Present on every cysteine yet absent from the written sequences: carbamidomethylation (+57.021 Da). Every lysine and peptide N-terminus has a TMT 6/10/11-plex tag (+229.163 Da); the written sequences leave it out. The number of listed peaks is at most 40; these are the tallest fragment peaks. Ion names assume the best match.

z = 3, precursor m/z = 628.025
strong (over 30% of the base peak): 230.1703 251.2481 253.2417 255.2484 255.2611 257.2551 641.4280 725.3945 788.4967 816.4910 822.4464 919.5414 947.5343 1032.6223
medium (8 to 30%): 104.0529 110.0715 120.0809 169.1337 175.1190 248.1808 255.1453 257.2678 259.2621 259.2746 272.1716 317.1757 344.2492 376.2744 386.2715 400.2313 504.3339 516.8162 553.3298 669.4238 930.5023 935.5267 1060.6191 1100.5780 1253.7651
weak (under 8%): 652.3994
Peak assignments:
175.1190 y_1 +R
272.1716 y_2 +P
400.2313 y_3 +Q
725.3945 y_6 +PVE
822.4464 y_7 +P
935.5267 y_8 +L
386.2715 b_1 +R
669.4238 b_4 +PSV
816.4910 b_5 +F
947.5343 b_6 +M
1060.6191 b_7 +L
255.1453 y_2-NH3
553.3298 b_3-NH3
652.3994 b_4-NH3
930.5023 b_6-NH3
641.4280 a_4
788.4967 a_5
919.5414 a_6
1032.6223 a_7
104.0529 imm. M
120.0809 imm. F
230.1703 intact tag
Rank 1: RPSVFMLPPVEQPR (prob. 99%)
Modifications: only the fixed ones; Elemental formula: C83[13C]4H141N22[15N]O21S; Theoretical neutral mass: 1881.0498 Da; Bond coverage: 9 of 13; Taxon: Cyprinodon variegatus

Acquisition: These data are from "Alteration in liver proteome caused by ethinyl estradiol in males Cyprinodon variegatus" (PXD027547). The specimen is from Cyprinodon variegatus. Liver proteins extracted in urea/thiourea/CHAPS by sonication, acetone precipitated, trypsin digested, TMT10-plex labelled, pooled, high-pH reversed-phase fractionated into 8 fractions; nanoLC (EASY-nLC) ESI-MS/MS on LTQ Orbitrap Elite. The sample: run type: fraction series; material: liver; sex: male; TMT mix: 5 ethinyl estradiol 100 ng/L pools and 5 solvent control (DMSO) pools; time: 7 days exposure. Digest: trypsin. The mass spectrometer used for acquisition was LTQ Orbitrap Elite.